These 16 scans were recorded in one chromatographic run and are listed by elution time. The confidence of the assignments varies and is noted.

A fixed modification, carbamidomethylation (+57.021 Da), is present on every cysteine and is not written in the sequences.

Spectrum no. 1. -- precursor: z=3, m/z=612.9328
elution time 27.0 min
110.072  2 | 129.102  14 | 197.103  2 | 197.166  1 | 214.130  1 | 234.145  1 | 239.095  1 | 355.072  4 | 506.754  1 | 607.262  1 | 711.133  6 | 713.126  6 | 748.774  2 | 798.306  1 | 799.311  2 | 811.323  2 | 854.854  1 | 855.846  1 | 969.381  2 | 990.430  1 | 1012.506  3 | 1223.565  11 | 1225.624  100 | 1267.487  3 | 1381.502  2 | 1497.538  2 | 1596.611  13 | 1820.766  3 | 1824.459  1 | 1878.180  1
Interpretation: KIVN[+0.9840]DCHSASDSCQSK
Confidence in the match: highly likely, 85%
Chemical formula: C71H117N23O30S2
Calculated mass: 1835.7778 Da
Backbone bonds with an ion: 7 of 15
Neutral mass: 1835.777 Da
Peaks accounted for:
imm(H) 110.072
y1-H2O 129.102
y2 234.145
p-NH3 3+ 607.262
y13 2+ 748.774
y14 2+ 798.306
y7 811.323
y15 2+ 854.854
y9 969.381
y12 1381.502

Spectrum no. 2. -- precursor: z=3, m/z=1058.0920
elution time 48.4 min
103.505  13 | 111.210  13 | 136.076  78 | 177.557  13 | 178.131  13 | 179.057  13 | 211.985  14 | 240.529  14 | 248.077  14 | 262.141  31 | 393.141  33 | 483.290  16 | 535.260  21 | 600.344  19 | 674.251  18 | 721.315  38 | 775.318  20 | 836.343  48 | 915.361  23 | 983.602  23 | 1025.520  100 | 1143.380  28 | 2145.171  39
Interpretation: YNDVGSRPESACTEYQATCM[+15.9949]N[+0.9840]GECIDK
Confidence in the match: about even, 60%
Neutral mass: 3171.254 Da
Peaks accounted for:
imm(Y) 136.076
y2 262.141
b3 393.141
y4 535.260
y6 721.315
b14-NH3 2+ 775.318
y7 836.343

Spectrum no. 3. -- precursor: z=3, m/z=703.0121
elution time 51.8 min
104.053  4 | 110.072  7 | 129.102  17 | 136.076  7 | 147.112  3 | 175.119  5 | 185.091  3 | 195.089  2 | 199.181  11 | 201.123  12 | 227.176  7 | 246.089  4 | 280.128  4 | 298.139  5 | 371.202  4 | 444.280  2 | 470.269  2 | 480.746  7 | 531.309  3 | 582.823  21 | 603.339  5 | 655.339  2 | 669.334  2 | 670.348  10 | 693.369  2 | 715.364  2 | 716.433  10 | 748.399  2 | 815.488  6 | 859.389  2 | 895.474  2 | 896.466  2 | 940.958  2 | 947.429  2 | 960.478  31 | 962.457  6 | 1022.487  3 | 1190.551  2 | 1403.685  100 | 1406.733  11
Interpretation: LLYTTTEN[+0.9840]ENEQSIVSHK
Confidence in the match: about even, 40%
Next best: LLYTTTENEN[+0.9840]EQSIVSHK - less likely, 35%
Positional isomers that this scan does not fully resolve.
Neutral mass: 2106.014 Da
Peaks accounted for (first sequence):
imm(H) 110.072
y1-H2O 129.102
imm(Y) 136.076
y1 147.112
a2 199.181
b2 227.176
y3 371.202
y4 470.269
b6 693.369
y15 2+ 859.389

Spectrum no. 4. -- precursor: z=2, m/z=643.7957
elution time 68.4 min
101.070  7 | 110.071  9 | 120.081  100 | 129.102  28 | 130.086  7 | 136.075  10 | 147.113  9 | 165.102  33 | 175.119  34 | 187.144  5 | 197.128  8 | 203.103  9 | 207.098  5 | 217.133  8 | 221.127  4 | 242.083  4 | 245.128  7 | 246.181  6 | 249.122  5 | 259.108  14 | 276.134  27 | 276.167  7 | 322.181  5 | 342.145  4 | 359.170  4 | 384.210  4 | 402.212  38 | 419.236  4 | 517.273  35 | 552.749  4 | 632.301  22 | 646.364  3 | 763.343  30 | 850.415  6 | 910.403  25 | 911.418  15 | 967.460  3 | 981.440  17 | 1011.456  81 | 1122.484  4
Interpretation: FQTFMN[+0.9840]GLGDR
Confidence in the match: almost certain, 99%
Chemical formula: C56H83N15O18S
Calculated mass: 1285.5761 Da
Backbone bonds with an ion: 6 of 10
Taxon: Drosophila melanogaster
Neutral mass: 1285.577 Da
Peaks accounted for:
imm(Q) 101.070
imm(F) 120.081
y1 175.119
int(TF-CO) 221.127
int(TF) 249.122
b2-NH3 259.108
b2 276.134
b3-H2O 359.170
y5 517.273
y6 632.301
y7 763.343
y8 910.403
y9 1011.456
y10-NH3 1122.484

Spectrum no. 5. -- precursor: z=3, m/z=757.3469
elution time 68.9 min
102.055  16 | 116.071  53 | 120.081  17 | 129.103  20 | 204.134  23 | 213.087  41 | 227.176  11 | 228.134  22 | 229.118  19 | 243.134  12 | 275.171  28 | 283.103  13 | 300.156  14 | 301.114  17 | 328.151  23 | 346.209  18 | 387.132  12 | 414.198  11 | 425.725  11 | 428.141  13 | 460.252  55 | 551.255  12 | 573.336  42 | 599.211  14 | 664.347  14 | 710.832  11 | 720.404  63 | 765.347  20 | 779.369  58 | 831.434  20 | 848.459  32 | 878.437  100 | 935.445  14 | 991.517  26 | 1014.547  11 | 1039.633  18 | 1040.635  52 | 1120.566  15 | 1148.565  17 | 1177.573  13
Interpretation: IDANPCCIEILKQPECPDP via the M+1 peak
Confidence in the match: highly likely, 85%
Chemical formula: C95H153N25O33S3
Calculated mass: 2268.0225 Da
Backbone bonds with an ion: 5 of 18
Taxon: Drosophila melanogaster
Neutral mass: 2269.019 Da (M+1 peak)
Peaks accounted for:
imm(E) 102.055
y1 116.071
y2-H2O 213.087
b2 229.118
b3 300.156
y3 328.151
b4 414.198
y5-H2O 599.211

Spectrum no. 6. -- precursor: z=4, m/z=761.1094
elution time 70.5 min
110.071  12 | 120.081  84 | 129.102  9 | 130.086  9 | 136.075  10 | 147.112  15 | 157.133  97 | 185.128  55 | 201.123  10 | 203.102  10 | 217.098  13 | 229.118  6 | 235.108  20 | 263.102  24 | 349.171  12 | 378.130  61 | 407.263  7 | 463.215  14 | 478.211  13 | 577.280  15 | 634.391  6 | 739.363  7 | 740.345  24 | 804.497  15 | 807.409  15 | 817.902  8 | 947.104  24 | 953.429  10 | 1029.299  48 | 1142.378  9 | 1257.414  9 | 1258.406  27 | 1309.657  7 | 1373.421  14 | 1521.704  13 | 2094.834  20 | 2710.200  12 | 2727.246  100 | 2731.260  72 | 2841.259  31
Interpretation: AIEPELDHCNEVSTHDSSTN[+0.9840]GLINFIK
Confidence in the match: more likely than not, 80%
Neutral mass: 3040.408 Da
Peaks accounted for:
imm(H) 110.071
imm(F) 120.081
y1-H2O 129.102
y1-NH3 130.086
y1 147.112
a2 157.133
b2 185.128
y3 407.263
y5 634.391
y7 804.497
y15 2+ 817.902
y12 1309.657

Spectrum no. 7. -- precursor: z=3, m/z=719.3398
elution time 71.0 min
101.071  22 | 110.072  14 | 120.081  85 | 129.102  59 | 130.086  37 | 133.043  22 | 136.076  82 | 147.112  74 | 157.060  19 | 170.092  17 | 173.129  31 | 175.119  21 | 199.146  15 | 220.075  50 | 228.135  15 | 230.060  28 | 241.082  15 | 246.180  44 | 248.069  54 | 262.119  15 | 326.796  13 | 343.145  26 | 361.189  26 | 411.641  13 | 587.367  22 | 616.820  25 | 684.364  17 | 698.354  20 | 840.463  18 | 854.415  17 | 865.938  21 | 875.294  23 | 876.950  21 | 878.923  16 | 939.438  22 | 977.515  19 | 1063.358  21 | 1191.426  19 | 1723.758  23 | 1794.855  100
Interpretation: CSLSFTYTAM[+15.9949]HGVGYAFVK via the M+1 peak
Confidence in the match: highly likely, 90%
Chemical formula: C98H143N23O28S2
Calculated mass: 2153.9914 Da
Backbone bonds with an ion: 8 of 18
Taxon: Drosophila melanogaster
Neutral mass: 2154.998 Da (M+1 peak)
Peaks accounted for:
imm(H) 110.072
imm(F) 120.081
y1-H2O 129.102
y1-NH3 130.086
a1 133.043
imm(Y) 136.076
y1 147.112
a2 220.075
b2-H2O 230.060
y2 246.180
b2 248.069
b3-H2O 343.145
y6 684.364
y8 840.463
y15 2+ 854.415
y9 977.515
y16 1794.855

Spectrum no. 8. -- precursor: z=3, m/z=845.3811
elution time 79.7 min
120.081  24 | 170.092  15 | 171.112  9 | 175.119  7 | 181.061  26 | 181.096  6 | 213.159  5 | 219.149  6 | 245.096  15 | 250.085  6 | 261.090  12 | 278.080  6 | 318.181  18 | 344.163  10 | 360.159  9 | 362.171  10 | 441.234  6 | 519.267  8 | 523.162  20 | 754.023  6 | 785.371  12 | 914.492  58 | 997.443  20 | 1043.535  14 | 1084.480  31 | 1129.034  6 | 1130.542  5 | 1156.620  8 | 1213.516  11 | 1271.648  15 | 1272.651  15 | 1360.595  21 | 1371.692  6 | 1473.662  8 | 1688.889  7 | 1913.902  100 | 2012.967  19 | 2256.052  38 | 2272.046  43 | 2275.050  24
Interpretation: NM[+31.9898]PM[+15.9949]VPTLELFESPDHEGWTR
Confidence in the match: more likely than not, 70%
Next best: NM[+31.9898]P[+15.9949]MVPTLELFESPDHEGWTR - less likely, 15%
Positional isomers that this scan does not fully resolve.
Taxon: Drosophila melanogaster
Neutral mass: 2533.121 Da
Peaks accounted for (first sequence):
imm(F) 120.081
y1 175.119
int(PM[+15.9949]) 245.096
a2 250.085
int(M[+31.9898]P) 261.090
b2 278.080
int(PM[+15.9949]V) 344.163
int(PTLE) 441.234
y4 519.267
y6 785.371
y8 997.443
y9 1084.480
y19 2+ 1129.034
y10 1213.516
y11 1360.595
y12 1473.662
y16 1913.902
y17 2012.967

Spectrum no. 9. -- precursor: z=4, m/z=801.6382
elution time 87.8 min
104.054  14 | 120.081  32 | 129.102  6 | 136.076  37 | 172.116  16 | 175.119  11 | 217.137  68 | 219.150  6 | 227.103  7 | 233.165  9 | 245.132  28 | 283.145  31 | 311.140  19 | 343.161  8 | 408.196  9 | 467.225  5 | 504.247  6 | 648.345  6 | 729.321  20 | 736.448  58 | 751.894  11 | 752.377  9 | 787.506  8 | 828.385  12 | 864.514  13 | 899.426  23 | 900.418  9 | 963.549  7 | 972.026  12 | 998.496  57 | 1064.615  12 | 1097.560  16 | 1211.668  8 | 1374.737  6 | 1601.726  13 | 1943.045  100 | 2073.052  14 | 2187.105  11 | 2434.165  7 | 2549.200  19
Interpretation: MIYFVDDMNMPEVDKYFTVQPHTLIR via the M+1 peak
Confidence in the match: more likely than not, 65%
Next best: MIYFVDDMN[+0.9840]MPEVDKYFTVQPHTLIR - less likely, 25%
The extra dalton could be deamidation or an isotope peak.
Taxon: Drosophila melanogaster
Neutral mass: 3202.524 Da (M+1 peak)
Peaks accounted for (first sequence):
imm(M) 104.054
imm(F) 120.081
imm(Y) 136.076
y1 175.119
a2 217.137
int(PE) 227.103
b2 245.132
int(YF-CO) 283.145
int(YF) 311.140
b3 408.196
y16 3+ 648.345
y6 736.448
y7 864.514
y16 2+ 972.026
y9 1064.615
y10 1211.668
y11 1374.737
y16 1943.045
y20 2434.165
y21 2549.200

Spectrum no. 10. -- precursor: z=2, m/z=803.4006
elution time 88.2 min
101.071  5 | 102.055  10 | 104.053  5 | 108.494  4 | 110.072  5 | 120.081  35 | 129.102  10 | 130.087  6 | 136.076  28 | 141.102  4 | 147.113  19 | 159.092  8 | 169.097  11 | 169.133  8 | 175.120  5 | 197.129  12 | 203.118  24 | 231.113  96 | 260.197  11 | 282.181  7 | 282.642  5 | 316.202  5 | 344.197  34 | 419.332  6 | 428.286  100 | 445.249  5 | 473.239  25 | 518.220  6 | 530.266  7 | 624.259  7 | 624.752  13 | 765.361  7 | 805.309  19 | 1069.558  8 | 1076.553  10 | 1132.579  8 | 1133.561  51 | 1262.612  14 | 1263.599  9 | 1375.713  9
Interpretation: [+26.0157]-FGLEGCDIM[+15.9949]IPAIK
Confidence in the match: highly likely, 85%
Calculated mass: 1604.7942 Da
Backbone bonds with an ion: 8 of 13
Taxon: Drosophila melanogaster
Neutral mass: 1604.787 Da
Peaks accounted for:
imm(E) 102.055
imm(M) 104.053
imm(F) 120.081
y1-H2O 129.102
y1-NH3 130.087
int(PA-CO) 141.102
y1 147.113
int(PA) 169.097
a2 203.118
b2 231.113
y2 260.197
int(IPA) 282.181
a3 316.202
b3 344.197
y4 428.286
b4 473.239
b5 530.266
b7 805.309
y9 1076.553
y10 1133.561
y11 1262.612
y12 1375.713

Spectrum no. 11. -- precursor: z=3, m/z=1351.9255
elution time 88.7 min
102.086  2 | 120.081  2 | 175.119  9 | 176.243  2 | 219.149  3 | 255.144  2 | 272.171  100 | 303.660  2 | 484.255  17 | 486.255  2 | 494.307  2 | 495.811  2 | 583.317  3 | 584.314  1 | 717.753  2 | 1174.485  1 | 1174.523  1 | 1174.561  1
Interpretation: VFNEDIFEQVDHDNLYSDLDDDLEGANCSTVPDPR
Confidence in the match: about even, 60%
Neutral mass: 4052.755 Da
Peaks accounted for:
imm(F) 120.081
y1 175.119
a2 219.149
y2-NH3 255.144
y2 272.171
y4 484.255
y5 583.317

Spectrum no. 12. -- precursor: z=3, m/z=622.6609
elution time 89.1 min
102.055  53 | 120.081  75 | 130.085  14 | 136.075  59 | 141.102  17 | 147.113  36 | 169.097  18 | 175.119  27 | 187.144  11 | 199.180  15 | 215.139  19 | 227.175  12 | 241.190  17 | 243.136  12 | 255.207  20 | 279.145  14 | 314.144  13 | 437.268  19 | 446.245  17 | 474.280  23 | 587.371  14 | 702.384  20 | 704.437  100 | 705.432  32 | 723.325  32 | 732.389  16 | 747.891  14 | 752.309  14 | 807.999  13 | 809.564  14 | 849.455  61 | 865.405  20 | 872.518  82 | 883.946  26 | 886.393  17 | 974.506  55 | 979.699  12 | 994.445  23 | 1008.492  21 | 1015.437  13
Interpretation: VCLEEVLEPAPSFLLK and a sodium ion in place of a proton (+21.982 Da), position not fixed by the fragments
Confidence in the match: about even, 40%
Neutral mass: 1864.961 Da
Peaks accounted for:
imm(E) 102.055
imm(F) 120.081
y1-NH3 130.085
y1 147.113
y3 2+ 187.144
y6 704.437
b6 752.309
b7 865.405
y8 872.518
y15 2+ 883.946
b8 994.445

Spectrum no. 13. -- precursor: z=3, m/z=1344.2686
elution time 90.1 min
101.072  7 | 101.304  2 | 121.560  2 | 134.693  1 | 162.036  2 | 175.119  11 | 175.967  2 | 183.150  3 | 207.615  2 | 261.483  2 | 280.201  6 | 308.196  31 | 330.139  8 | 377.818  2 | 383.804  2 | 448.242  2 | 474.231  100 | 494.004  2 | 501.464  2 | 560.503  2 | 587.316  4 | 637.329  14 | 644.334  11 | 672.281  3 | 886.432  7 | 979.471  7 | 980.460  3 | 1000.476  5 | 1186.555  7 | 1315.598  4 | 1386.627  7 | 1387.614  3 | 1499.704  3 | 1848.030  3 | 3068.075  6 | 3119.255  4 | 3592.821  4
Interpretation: NSQPPIPSTDGVDPFEM[+15.9949]ICDDAQIAEWNNQGLPSDR via the M+1 peak
Confidence in the match: more likely than not, 70%
Next best: NSQPPIP[+15.9949]STDGVDPFEMICDDAQIAEWNNQGLPSDR via the M+1 peak - less likely, 10%; NSQPPIPSTDGVDP[+15.9949]FEMICDDAQIAEWNNQGLPSDR via the M+1 peak - less likely, 10%
Positional isomers that this scan does not fully resolve.
Taxon: Drosophila melanogaster
Neutral mass: 4029.784 Da (M+1 peak)
Peaks accounted for (first sequence):
imm(Q) 101.072
y1 175.119
int(PPI) 308.196
b3 330.139
y4 474.231
y5 587.316
b6 637.329
y6 644.334
y8 886.432
y9 1000.476
y10 1186.555
y11 1315.598
y12 1386.627
y13 1499.704

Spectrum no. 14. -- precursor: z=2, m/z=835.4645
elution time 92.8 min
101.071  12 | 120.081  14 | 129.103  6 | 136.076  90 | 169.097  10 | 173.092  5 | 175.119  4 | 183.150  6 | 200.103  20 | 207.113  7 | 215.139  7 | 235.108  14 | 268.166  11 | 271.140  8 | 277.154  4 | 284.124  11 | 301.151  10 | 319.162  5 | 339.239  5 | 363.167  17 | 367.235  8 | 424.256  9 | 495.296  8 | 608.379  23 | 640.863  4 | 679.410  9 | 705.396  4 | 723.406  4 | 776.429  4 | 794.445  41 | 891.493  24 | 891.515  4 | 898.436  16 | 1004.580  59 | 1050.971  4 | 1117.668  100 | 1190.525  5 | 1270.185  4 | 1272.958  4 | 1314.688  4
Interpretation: APVVQLADPLLYAQAT
Confidence in the match: almost certain, 99%
Chemical formula: C77H124N18O23
Calculated mass: 1668.9087 Da
Backbone bonds with an ion: 11 of 15
Taxon: Drosophila melanogaster
Neutral mass: 1668.914 Da
Termini: one end was not made by the enzyme
Peaks accounted for:
imm(Q) 101.071
imm(Y) 136.076
b2 169.097
y2-H2O 173.092
int(AQ) 200.103
int(YA-CO) 207.113
int(YA) 235.108
b3 268.166
int(AQA) 271.140
int(LY) 277.154
int(ADP) 284.124
y3-H2O 301.151
y3 319.162
a4 339.239
int(YAQ) 363.167
b4 367.235
int(PVVQ) 424.256
b5 495.296
b6 608.379
b7 679.410
b8-H2O 776.429
b8 794.445
b9 891.493
b10 1004.580
b11 1117.668

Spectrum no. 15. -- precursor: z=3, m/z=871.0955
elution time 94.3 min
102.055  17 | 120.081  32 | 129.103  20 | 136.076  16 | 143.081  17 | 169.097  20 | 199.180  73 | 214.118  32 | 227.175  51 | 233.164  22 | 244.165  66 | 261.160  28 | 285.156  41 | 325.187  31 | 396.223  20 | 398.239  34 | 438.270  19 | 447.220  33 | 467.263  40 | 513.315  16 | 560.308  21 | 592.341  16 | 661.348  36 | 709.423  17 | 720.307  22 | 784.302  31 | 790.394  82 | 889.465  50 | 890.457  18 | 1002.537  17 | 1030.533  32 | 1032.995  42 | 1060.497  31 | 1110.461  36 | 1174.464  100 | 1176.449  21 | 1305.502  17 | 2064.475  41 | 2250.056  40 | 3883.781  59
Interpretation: AAAALSLPLNITAVMPLCEHM[+15.9949]PSGM
Confidence in the match: more likely than not, 75%
Next best: AAAALSLPLNITAVMPLCEHMP[+15.9949]SGM - less likely, 5%; AAAALSLPLNITAVMP[+15.9949]LCEHMPSGM - less likely, 5%
Positional isomers that this scan does not fully resolve.
Taxon: Drosophila melanogaster
Neutral mass: 2610.265 Da
Peaks accounted for (first sequence):
imm(E) 102.055
b2 143.081
b3 214.118
b4 285.156
int(PLN) 325.187
b5 398.239
int(LPLN) 438.270
b6-H2O 467.263
y10-CH4SO 1110.461
y10 1174.464
y11 1305.502

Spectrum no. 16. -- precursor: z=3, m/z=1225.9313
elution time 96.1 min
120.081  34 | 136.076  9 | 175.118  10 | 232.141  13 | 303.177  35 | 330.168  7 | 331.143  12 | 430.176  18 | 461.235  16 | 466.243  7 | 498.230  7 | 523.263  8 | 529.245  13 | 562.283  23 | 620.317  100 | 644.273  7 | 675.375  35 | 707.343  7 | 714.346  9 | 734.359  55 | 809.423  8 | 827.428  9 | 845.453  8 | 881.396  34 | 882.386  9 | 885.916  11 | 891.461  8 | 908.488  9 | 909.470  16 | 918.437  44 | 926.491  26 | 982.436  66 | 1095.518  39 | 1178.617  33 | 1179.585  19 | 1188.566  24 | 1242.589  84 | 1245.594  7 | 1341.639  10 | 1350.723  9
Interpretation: GINSGSPTLVFEGTTLTLDPTCAVFITM[+15.9949]NPGYAGR via the M+2 peak
Confidence in the match: highly likely, 90%
Chemical formula: C161H253N41O53S2
Calculated mass: 3672.7804 Da
Backbone bonds with an ion: 16 of 34
Taxon: Drosophila melanogaster
Neutral mass: 3674.772 Da (M+2 peak)
Peaks accounted for:
imm(F) 120.081
imm(Y) 136.076
y1 175.118
y2 232.141
y3 303.177
int(TLD) 330.168
int(CAV) 331.143
int(PTCA) 430.176
y4 466.243
b6-H2O 498.230
y5 523.263
int(PTCAV) 529.245
y6 620.317
b8 714.346
y7 734.359
b9-H2O 809.423
b9 827.428
y8 881.396
y16 2+ 885.916
b10-H2O 908.488
b10-NH3 909.470
y9-CH4SO 918.437
b10 926.491
y9 982.436
y10 1095.518
y11 1242.589
y12 1341.639

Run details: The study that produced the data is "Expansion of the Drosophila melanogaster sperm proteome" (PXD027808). The sample was taken from Drosophila melanogaster. Recorded for this sample: strain: w1118; material: sperm from seminal vesicles; time: 7 days old; medium: cornmeal medium. The proteins underwent trypsin digestion. The instrument used was Q Exactive.